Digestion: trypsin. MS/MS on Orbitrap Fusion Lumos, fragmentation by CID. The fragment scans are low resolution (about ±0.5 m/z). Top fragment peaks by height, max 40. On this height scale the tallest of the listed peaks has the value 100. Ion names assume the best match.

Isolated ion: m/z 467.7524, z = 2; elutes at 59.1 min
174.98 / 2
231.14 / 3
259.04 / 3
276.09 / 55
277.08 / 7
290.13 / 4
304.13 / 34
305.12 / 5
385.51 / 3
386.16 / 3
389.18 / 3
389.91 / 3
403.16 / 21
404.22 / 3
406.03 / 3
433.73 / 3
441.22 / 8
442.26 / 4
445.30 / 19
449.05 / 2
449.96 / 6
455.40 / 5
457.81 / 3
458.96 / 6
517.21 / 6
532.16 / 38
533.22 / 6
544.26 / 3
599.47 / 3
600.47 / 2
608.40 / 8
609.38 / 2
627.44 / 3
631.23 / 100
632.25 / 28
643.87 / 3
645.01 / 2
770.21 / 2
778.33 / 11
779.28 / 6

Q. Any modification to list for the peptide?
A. Yes, this peptide carries carbamidomethylation on the N-terminus.

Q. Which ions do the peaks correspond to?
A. 174.98: y1, 290.13: y2, 532.16: y4, 631.23: y5, 778.33: y6, 304.13: b2, 276.09: a2, 403.16: y3 or b3, 533.22: y4+i, 632.25: y5+i, 779.28: y6+i

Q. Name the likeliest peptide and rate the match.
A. [Carbamidomethyl]-VFVEIDR
How sure: 85%
Close rivals: other - 15%